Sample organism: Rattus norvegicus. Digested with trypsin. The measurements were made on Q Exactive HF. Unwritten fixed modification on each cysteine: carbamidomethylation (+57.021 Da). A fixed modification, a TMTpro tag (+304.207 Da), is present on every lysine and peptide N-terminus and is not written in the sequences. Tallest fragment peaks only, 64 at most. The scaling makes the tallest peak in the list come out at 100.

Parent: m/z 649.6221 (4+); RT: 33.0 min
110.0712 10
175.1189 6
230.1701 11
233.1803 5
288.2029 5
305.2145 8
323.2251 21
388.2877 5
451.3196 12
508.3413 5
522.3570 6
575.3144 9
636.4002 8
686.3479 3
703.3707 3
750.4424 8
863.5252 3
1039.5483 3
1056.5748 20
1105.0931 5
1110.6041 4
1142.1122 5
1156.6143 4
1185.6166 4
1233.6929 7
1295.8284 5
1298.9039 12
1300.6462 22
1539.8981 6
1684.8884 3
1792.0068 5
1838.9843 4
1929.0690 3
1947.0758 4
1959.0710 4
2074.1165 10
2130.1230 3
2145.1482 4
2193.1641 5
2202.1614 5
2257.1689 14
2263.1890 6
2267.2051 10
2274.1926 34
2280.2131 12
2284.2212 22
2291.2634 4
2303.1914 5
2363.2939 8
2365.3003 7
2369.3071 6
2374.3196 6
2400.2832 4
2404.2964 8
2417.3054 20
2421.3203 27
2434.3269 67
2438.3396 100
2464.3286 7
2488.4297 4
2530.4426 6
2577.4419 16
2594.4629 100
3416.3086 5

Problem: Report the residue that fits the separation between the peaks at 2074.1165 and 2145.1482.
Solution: The residue mass of alanine (A) is 71.0371, which matches the gap of 71.0317.

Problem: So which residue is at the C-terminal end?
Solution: K = lysine.

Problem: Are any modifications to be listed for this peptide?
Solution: None to report.

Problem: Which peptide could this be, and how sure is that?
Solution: {"REHLTDEDKLNNAK": 0.99}

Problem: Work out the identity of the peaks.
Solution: 451.3196 is y1, 522.3570 is y2, 636.4002 is y3, 750.4424 is y4, 863.5252 is y5, 1295.8284 is y6, 1539.8981 is y8, 1056.5748 is b6, 1185.6166 is b7, 1300.6462 is b8, 2074.1165 is b12, 2145.1482 is b13, 1039.5483 is b6-NH3, 110.0712 is imm(H), 305.2145 is intact tag

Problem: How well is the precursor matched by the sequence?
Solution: Calculated m/z 649.6222 implies an error of -0.2 ppm.

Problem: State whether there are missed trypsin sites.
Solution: 2 found, after R1 and K9.